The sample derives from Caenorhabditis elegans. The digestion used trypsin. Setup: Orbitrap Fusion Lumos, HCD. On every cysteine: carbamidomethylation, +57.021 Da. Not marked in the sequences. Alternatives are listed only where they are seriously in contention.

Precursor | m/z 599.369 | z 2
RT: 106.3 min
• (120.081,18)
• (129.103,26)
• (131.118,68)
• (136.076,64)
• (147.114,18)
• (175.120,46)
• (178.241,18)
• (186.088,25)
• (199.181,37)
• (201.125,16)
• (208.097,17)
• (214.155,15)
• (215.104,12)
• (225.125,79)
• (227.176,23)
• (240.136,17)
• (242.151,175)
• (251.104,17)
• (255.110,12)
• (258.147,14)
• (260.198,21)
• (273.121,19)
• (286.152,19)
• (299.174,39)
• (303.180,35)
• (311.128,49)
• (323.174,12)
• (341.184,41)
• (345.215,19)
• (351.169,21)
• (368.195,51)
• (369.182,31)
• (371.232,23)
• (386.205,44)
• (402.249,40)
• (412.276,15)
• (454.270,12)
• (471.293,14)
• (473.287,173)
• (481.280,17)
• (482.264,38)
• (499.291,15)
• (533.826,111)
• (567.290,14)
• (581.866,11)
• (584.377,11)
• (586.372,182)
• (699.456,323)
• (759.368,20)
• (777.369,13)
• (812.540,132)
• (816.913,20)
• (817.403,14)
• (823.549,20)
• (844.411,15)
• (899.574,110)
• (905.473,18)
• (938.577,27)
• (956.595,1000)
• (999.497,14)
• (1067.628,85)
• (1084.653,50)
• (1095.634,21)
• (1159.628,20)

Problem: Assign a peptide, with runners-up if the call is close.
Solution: IQGSILIAVQR [0.99]

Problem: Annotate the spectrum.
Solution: 175.120: y(1)+ +R, 303.180: y(2)+ +Q, 402.249: y(3)+ +V, 473.287: y(4)+ +A, 586.372: y(5)+ +I, 699.456: y(6)+ +L, 812.540: y(7)+ +I, 899.574: y(8)+ +S, 956.595: y(9)+ +G, 1084.653: y(10)+ +Q, 242.151: b(2)+ +IQ, 299.174: b(3)+ +G, 386.205: b(4)+ +S, 499.291: b(5)+ +I, 286.152: y(2)-NH3+, 938.577: y(9)-H2O+, 1067.628: y(10)-NH3+, 533.826: y(10)-H2O++, 225.125: b(2)-NH3+, 368.195: b(4)-H2O+, 369.182: b(4)-NH3+, 481.280: b(5)-H2O+, 482.264: b(5)-NH3+, 214.155: a(2)+, 471.293: a(5)+, 186.088: int(QG), 199.181: int(IL-CO), 201.125: int(SI), 227.176: int(IL), 240.136: int(GSI-H2O), 255.110: int(QGS-H2O), 258.147: int(GSI), 273.121: int(QGS), 371.232: int(GSIL)

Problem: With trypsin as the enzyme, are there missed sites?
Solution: No missed cleavages.

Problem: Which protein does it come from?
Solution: Eukaryotic translation initiation factor 3 subunit C (eif-3.C, O02328), residues 415 to 425.